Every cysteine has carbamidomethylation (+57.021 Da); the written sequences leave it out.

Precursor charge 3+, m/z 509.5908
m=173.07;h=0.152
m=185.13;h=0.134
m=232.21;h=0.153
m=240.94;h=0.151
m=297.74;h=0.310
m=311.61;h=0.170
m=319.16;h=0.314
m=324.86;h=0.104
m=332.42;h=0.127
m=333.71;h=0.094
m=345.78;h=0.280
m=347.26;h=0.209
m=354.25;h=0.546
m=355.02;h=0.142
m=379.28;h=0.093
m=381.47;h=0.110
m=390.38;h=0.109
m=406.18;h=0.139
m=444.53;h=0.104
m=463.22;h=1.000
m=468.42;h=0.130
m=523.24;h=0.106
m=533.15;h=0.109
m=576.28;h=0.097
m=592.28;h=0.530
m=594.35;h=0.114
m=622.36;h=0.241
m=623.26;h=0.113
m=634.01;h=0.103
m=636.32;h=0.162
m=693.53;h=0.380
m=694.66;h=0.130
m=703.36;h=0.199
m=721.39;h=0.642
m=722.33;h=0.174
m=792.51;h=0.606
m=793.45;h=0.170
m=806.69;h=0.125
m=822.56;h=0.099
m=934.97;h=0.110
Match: HKAGEVIAEEGSSGR (secure, 99%)
PTMs: none
Formula: C62H103N21O24
Explained intensity: 55%
Backbone bonds with an ion: 9 of 14
Peak labels: y2 at 232.21; b6²⁺ at 311.61; y3 at 319.16; y4 at 406.18; y5 at 463.22; b9²⁺ at 468.42; b5 at 523.24; y6 at 592.28; a6 at 594.35; b6 at 622.36; b6 13C at 623.26; y7-H2O at 703.36; y7 at 721.39; y7 13C at 722.33; y8 at 792.51; y8 13C at 793.45

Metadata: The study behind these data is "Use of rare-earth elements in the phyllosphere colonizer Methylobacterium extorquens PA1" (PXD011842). Sampled organism(s): Methylorubrum extorquens PA1. Recorded for this sample: strain: PA1; material: bacterial cells. Proteolytic enzyme: trypsin. The instrument was Orbitrap Fusion, and the fragmentation method was HCD. MS2 resolution: low (0.5 m/z tolerance).